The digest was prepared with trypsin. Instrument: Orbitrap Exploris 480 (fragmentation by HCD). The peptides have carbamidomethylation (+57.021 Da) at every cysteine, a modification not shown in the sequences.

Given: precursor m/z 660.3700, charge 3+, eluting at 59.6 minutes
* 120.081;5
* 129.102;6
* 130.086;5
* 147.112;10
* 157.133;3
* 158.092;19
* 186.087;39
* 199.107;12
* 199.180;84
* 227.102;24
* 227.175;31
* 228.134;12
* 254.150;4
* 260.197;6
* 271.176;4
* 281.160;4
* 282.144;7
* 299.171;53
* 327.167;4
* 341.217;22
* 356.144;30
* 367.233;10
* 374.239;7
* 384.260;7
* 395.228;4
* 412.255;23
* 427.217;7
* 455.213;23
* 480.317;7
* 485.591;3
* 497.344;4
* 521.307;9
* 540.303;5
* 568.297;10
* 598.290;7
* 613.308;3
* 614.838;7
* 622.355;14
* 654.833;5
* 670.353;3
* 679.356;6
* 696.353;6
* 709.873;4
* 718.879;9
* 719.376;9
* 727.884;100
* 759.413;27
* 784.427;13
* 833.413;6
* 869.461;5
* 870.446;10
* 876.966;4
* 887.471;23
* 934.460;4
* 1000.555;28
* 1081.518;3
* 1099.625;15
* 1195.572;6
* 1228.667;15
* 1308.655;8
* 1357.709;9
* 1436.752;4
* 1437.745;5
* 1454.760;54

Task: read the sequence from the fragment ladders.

In neutral form, the 3+ precursor at m/z 660.3700 has a mass of 1978.088 Da.

y fragments, read from the C-terminus, starting with one water and one proton (19.018):
y1 147.112: +128.094 = K
y2 260.197: +113.085 = L/I
y3 374.239: +114.042 = N
y4 521.307: +147.068 = F
y5 622.355: +101.048 = T
y6 759.413: +137.058 = H
y7 887.471: +128.058 = Q
y8 1000.555: +113.084 = L/I
y9 1099.625: +99.070 = V
y10 1228.667: +129.042 = E
y11 1357.709: +129.042 = E
y12 1454.760: +97.051 = P
Taking the last y ion from MH+ leaves 524.34 = a gap, left open

b ions in order from the N-terminus, measured from a proton (1.007):
b2 227.175: +226.168 = maybe L/I + L/I
b3 341.217: +114.042 = N
b4 412.255: +71.038 = A

Across the two ladders, b 412.255 to the complement of y 1454.760: 113.09 = L/I

The steps fix [gap 226.168]NALPEEVLQHTFNLK, where a mass stands for residues that they leave open. Leu and Ile weigh the same, so both are written L.

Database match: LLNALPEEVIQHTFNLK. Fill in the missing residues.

226.168: LL, 226.168 by calculation
The whole peptide comes to 1978.089 Da, against 1978.088 measured.

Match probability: 99%
Marked peaks:
- imm(F), 120.081
- y1-H2O, 129.102
- y1-NH3, 130.086
- y1, 147.112
- NA-CO internal, 158.092
- NA internal, 186.087
- PE-CO internal, 199.107
- a2, 199.180
- PE internal, 227.102
- b2, 227.175
- LN internal, 228.134
- y2, 260.197
- LNA internal, 299.171
- b3, 341.217
- PEE internal, 356.144
- y3, 374.239
- a4, 384.260
- b4-NH3, 395.228
- b4, 412.255
- PEEV internal, 455.213
- y4, 521.307
- PEEVI internal, 568.297
- y10(2+), 614.838
- y5, 622.355
- y11-H2O(2+), 670.353
- y11(2+), 679.356
- PEEVIQ internal, 696.353
- y12-H2O(2+), 718.879
- y12-NH3(2+), 719.376
- y12(2+), 727.884
- y6, 759.413
- y13(2+), 784.427
- y7-H2O, 869.461
- y7-NH3, 870.446
- y15(2+), 876.966
- y7, 887.471
- y8, 1000.555
- y9, 1099.625
- y10, 1228.667
- y11, 1357.709
- y12-H2O, 1436.752
- y12-NH3, 1437.745
- y12, 1454.760